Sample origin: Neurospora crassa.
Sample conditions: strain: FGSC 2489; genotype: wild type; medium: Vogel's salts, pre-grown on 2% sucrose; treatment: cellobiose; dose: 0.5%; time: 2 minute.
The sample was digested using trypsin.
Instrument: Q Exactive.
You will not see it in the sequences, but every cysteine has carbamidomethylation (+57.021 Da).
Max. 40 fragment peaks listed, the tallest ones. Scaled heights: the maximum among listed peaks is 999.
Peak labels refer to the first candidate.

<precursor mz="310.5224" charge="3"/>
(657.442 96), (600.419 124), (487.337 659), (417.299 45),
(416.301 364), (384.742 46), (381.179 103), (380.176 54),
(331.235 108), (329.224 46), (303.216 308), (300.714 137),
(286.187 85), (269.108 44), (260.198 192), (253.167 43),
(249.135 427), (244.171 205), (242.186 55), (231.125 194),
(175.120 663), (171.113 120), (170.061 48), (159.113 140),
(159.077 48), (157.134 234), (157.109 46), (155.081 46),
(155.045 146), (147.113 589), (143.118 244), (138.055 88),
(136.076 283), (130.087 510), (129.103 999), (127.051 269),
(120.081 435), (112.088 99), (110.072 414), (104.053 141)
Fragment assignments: 175.120 y1 +R; 303.216 y2 +K; 416.301 y3 +L; 487.337 y4 +A; 244.171 y4^2+; 600.419 y5 +L; 300.714 y5^2+; 657.442 y6 +G; 329.224 y6^2+; 157.109 y1-18; 286.187 y2-17; 155.045 b2-17; 112.088 immonium R-17
Best candidate: GNTGLALKR - confident
Mods: none | Chemical formula: C39H72N14O12 | Calculated monoisotopic mass: 928.5454 Da | Mass error: -0.0 ppm | Share of listed intensity explained: 33% | Bonds covered: 6 of 8 | From protein: NMDA receptor-regulated protein 1 (NCU07936, Q7S9Y2) | Position in protein: 496-504 | Neutral mass: 928.545 Da | Stretches of unproven order: G1-T3